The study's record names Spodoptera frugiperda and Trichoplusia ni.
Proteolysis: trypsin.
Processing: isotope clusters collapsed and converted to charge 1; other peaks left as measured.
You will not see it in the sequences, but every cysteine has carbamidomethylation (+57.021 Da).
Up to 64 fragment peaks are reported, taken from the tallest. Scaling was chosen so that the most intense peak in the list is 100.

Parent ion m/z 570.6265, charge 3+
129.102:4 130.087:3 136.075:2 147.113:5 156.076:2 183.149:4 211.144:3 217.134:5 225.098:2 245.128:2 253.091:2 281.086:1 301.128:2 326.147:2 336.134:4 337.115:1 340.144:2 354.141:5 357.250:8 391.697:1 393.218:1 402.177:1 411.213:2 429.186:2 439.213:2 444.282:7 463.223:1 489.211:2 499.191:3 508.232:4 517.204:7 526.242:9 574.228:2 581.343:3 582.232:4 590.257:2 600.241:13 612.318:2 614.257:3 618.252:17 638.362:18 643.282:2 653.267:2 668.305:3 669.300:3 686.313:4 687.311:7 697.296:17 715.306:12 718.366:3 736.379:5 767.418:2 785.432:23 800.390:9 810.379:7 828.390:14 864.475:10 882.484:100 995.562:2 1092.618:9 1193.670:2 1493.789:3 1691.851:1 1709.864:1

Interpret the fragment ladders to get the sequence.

Precursor neutral mass is 1708.858 Da (m/z 570.6265, charge state 3+).

y-ion series, C-terminus onward, starting at 19.018 (water plus a proton):
y1 147.113: +128.095 = K
y3 357.250: +210.137 = a gap, perhaps L/I + P
y4 444.282: +87.032 = S
y5 581.343: +137.061 = H
y6 638.362: +57.019 = G
y7 785.432: +147.070 = F
y8 882.484: +97.052 = P
y9 995.562: +113.078 = L/I
y10 1092.618: +97.056 = P
y11 1193.670: +101.052 = T
y13 1493.789: +300.119 = a gap, perhaps H + Y, or N + W
Taking the last y ion from MH+ leaves 216.08 = a gap, perhaps D + T, or E + S

b ladder from the N-terminus, baseline proton = 1.007:
b 354.141: +353.134 = a stretch that the mass alone does not identify
b 517.204: +163.063 = Y
b 618.252: +101.048 = T
b 715.306: +97.054 = P
b 828.390: +113.084 = L/I

Between the cleavages of b 354.141 and y 1493.789, by the precursor mass: 137.06 = H

So far the sequence reads {216.08}HYTPLPFGHS{210.137}K, with masses in place of the unread parts. I and L are not distinguished.

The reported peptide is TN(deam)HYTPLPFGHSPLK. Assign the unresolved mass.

The gap of 216.08 is TN(deam), calculated 216.075.
The gap of 210.137 is PL, calculated 210.137.
Calculated mass 1708.857 Da; observed 1708.858 Da.

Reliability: 95%
Fragment matches: 882.484 (y8); 785.432 (y7); 638.362 (y6); 618.252 (b5); 697.296 (b6-H2O); 828.390 (b7); 600.241 (b5-H2O); 715.306 (b6); 864.475 (y8-H2O); 526.242 (PFGHS internal); 800.390 (a7); 1092.618 (y10); 357.250 (y3); 517.204 (b4); 810.379 (b7-H2O); 687.311 (a6); 444.282 (y4); 354.141 (b3); 147.113 (y1); 217.134 (PF-CO internal); 183.149 (PL-CO internal); 336.134 (b3-H2O); 129.102 (y1-H2O); 581.343 (y5); 499.191 (b4-H2O); 130.087 (y1-NH3); 1493.789 (y13); 211.144 (PL internal); 668.305 (b12-H2O(2+)); 429.186 (FGHS internal); 225.098 (HS internal); 326.147 (a3); 245.128 (PF internal); 301.128 (HY internal); 136.075 (imm(Y)); 489.211 (a4); 1193.670 (y11); 995.562 (y9); 590.257 (a5); 767.418 (y7-H2O); 253.091 (N(deam)H internal); 393.218 (y7(2+)); 402.177 (HYT internal); 337.115 (b3-NH3); 463.223 (b8(2+)); 1709.864 (parent)